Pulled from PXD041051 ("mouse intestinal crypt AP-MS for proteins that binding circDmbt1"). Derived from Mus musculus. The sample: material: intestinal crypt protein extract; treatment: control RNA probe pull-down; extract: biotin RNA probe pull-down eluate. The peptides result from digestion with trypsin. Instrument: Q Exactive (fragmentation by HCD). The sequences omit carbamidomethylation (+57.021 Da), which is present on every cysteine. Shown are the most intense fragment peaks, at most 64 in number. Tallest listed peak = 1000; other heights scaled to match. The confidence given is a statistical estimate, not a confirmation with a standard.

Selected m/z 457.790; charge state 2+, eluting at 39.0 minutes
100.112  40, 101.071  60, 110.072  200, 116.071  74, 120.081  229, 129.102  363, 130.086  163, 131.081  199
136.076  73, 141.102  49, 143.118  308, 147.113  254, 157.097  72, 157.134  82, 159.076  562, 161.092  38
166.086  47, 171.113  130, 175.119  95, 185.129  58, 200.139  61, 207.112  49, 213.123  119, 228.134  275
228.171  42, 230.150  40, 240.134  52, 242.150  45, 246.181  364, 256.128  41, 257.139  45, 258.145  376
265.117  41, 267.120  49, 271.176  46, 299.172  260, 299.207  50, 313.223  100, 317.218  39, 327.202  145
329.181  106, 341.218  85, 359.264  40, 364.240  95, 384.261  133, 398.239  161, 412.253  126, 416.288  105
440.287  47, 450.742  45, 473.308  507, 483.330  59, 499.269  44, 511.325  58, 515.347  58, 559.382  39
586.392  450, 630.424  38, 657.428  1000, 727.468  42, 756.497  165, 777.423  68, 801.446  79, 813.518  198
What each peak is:
147.11 → y1
246.18 → y2
359.26 → y3
416.29 → y4
473.31 → y5
586.39 → y6
657.43 → y7
756.50 → y8
813.52 → y9
159.08 → b2
258.15 → b3
329.18 → b4
129.10 → y1-H2O
130.09 → y1-NH3
228.17 → y2-H2O
240.13 → b3-H2O
131.08 → a2
230.15 → a3
143.12 → int VA-CO
157.10 → int GV
157.13 → int AI-CO
171.11 → int VA
185.13 → int AI
228.13 → int GVA
242.15 → int AIG
299.17 → int AIGG
327.20 → int GGIV
341.22 → int GVAI
Leading candidate: TGVAIGGIVK, probability 90%
Chemical formula: C41H75N11O12
Theoretical neutral mass: 913.5597 Da
Observed mass: 913.565 Da